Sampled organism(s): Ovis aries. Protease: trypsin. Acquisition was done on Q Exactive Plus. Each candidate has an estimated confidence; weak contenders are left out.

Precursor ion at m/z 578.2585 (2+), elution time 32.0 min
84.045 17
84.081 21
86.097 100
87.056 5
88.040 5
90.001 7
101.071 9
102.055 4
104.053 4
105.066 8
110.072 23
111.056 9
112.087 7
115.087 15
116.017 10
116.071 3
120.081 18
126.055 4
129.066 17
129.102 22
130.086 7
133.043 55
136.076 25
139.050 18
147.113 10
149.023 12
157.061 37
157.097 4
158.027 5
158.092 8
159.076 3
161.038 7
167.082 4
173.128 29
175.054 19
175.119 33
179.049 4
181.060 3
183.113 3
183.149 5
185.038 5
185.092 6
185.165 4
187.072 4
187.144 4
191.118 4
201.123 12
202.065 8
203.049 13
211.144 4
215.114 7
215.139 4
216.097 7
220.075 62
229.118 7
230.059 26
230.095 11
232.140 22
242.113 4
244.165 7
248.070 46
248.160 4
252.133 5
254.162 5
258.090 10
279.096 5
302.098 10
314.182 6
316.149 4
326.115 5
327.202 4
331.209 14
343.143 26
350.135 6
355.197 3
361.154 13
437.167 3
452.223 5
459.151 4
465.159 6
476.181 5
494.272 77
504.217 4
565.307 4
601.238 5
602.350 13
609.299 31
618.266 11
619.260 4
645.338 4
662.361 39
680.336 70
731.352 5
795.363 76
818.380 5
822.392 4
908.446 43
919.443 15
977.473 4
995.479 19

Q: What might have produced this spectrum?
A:
- C[+57.0215]SLDADYVGR | 99%

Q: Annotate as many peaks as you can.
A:
- immonium L/I, 86.097
- immonium D, 88.040
- immonium R-NH3, 112.087
- internal VG-CO, 129.102
- a1, 133.043
- immonium Y, 136.076
- internal VG, 157.097
- y1-NH3, 158.092
- internal DA-CO, 159.076
- internal SL-CO, 173.128
- y1, 175.119
- internal SL-H2O, 183.113
- internal DA, 187.072
- internal SL, 201.123
- y2-NH3, 215.114
- a2, 220.075
- internal LD, 229.118
- b2-H2O, 230.059
- y2, 232.140
- b2, 248.070
- internal DY, 279.096
- internal DAD, 302.098
- y3-NH3, 314.182
- internal SLD, 316.149
- y3, 331.209
- b3-H2O, 343.143
- internal ADY, 350.135
- b3, 361.154
- internal DADY, 465.159
- b4, 476.181
- y4, 494.272
- y5, 609.299
- y6, 680.336
- y7, 795.363
- y8, 908.446
- y9-H2O, 977.473
- y9, 995.479

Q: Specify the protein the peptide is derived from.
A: Binder of sperm 1 (rsvp14, B7VBV2), residues 68 to 77 (shared; other genes: 1).

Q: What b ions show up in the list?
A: b2, b3 and b4.